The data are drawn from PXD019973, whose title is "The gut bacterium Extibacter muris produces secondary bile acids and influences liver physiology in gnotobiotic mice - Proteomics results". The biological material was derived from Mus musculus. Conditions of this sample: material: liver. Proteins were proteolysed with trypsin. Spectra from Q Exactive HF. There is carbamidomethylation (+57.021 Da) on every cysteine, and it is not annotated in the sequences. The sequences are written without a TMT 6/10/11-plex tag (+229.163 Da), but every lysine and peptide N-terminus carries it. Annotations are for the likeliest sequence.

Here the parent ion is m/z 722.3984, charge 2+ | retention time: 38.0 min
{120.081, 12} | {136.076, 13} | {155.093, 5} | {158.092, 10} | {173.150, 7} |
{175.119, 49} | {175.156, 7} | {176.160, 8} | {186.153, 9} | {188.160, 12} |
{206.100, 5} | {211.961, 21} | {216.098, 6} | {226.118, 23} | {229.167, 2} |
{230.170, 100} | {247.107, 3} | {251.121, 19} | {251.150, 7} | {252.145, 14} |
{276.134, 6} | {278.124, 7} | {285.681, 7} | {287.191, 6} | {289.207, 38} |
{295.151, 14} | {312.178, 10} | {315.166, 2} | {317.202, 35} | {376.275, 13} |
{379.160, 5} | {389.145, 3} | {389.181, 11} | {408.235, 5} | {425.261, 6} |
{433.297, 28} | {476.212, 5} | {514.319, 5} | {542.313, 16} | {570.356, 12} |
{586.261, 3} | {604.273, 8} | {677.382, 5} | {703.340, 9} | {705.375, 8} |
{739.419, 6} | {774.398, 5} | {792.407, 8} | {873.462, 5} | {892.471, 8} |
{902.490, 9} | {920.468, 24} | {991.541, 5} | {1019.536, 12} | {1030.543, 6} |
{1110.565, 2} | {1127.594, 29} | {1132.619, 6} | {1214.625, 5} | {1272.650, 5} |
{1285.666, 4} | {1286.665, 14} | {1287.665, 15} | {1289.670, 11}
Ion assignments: 230.170: intact tag, 175.119: y1+, 289.207: a1+, 317.202: b1+, 1127.594: y9+, 920.468: b6+, 226.118: PQ internal, 542.313: b3+, 295.151: y2-NH3+, 136.076: imm Y, 1019.536: b7+, 389.181: PQY internal, 158.092: y1-NH3+, 312.178: y2+, 902.490: y7+, 703.340: PQYSQV internal, 604.273: PQYSQ internal, 705.375: b4+, 792.407: b5+, 892.471: a6+, 251.150: IH internal, 1132.619: b8+, 216.098: SQ internal, 1030.543: y8+, 425.261: y3+, 739.419: y6+, 408.235: y3-NH3+, 991.541: a7+, 379.160: QYS internal, 514.319: a3+, 476.212: PQYS internal, 774.398: b5-H2O+, 677.382: a4+, 1110.565: y9-NH3+, 315.166: SQV internal
Putative IDs:
1. SPQYSQVIHR (99%)
PTMs: only the fixed ones; Theoretical neutral mass: 1442.7833 Da; Intensity explained: 66%; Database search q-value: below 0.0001; Measured neutral mass: 1442.782 Da